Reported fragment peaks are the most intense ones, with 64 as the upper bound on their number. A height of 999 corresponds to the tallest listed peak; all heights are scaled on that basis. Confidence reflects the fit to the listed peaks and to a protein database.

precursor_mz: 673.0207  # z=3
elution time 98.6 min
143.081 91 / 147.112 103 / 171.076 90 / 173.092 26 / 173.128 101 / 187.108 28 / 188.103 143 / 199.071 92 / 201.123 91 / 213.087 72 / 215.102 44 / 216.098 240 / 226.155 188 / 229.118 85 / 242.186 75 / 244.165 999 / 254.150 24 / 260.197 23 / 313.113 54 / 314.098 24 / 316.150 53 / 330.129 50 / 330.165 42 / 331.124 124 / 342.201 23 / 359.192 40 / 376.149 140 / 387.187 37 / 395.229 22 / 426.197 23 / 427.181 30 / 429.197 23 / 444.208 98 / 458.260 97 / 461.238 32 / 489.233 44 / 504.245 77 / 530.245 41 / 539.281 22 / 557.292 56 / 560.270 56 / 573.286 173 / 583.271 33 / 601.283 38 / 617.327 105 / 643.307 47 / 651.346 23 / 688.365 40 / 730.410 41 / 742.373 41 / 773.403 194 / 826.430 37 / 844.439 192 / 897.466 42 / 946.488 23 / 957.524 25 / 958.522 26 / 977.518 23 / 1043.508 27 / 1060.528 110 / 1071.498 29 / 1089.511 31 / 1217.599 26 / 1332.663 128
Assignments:
mz,ion
147.112,y1
173.092,int AT
173.128,int TV-CO
187.108,int VD-CO
188.103,a2
199.071,b2-NH3
201.123,int TV
213.087,int PD
215.102,int VD
216.098,b2
226.155,y2-H2O
229.118,int DI
242.186,int LK
244.165,y2
313.113,b3-H2O
314.098,b3-NH3
316.150,int TVD
330.129,int DVD
330.165,int TDI
331.124,b3
342.201,int DIL
359.192,y3
376.149,int PDY
387.187,int ATVD
426.197,b4-H2O
427.181,b4-NH3
429.197,int VDVD
444.208,b4
458.260,y4
489.233,int PDYL
504.245,int KPDY
539.281,b5-H2O
557.292,b5
560.270,int PDYLA
573.286,y5
773.403,y7
826.430,y8-H2O
844.439,y8
897.466,b8
957.524,y9
958.522,y9 13C
1043.508,b9-NH3
1060.528,b9
1217.599,y11-H2O
1332.663,y12
Top candidate: NTDILKPDYLATVDVDPK - 99%
Molecular formula: C90H145N21O31; Precursor error: -0.6 ppm; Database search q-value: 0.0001; Neutral mass: 2016.040 Da

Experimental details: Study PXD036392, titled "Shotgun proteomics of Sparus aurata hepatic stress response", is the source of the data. The sample material stems from Sparus aurata. Sample details: material: liver; trial: overcrowding; time: 54 days. Digest: trypsin. Data were collected on Q Exactive.